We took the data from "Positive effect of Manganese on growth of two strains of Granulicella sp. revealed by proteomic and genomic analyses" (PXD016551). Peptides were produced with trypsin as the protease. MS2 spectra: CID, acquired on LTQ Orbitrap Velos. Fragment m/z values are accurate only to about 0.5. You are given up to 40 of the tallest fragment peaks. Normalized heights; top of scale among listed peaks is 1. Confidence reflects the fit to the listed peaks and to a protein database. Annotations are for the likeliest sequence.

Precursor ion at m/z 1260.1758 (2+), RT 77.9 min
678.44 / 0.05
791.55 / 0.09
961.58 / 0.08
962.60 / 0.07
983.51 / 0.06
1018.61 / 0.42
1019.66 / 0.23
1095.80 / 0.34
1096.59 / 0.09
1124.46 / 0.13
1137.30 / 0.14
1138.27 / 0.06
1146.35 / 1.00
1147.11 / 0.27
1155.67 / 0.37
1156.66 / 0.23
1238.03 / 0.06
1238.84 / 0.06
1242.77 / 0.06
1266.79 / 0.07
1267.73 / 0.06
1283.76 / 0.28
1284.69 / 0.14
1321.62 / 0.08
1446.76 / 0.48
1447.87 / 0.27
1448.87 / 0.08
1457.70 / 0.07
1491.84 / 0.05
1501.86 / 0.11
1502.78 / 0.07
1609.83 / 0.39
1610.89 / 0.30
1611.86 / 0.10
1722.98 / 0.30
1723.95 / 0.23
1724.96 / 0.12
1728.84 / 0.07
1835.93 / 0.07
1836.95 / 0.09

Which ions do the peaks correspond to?
678.44	y5
791.55	y6
961.58	y8
1018.61	y9
1155.67	y10
1283.76	y11
1446.76	y12
1609.83	y13
1722.98	y14
1835.93	y15
983.51	y16^2
1095.80	y18^2
1146.35	y19^2
1501.86	b12
1728.84	b15
1266.79	y11-NH3
1137.30	y19-H2O^2
1019.66	y9+i
1156.66	y10+i
1267.73	y11-NH3+i
1284.69	y11+i
1447.87	y12+i
1502.78	b12+i
1610.89	y13+i
1723.95	y14+i
1836.95	y15+i

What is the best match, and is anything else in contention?
1) IDTPQEILYYQHGGILQYVLR, 0.99

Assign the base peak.
Peak at m/z 1146.35, assigned y19^2: the last 19 residues (TPQEILYYQHGGILQYVLR), charge 2+.

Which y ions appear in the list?
y5, y6, y8, y9, y10, y11, y12, y13, y14, y15, y16, y18 and y19.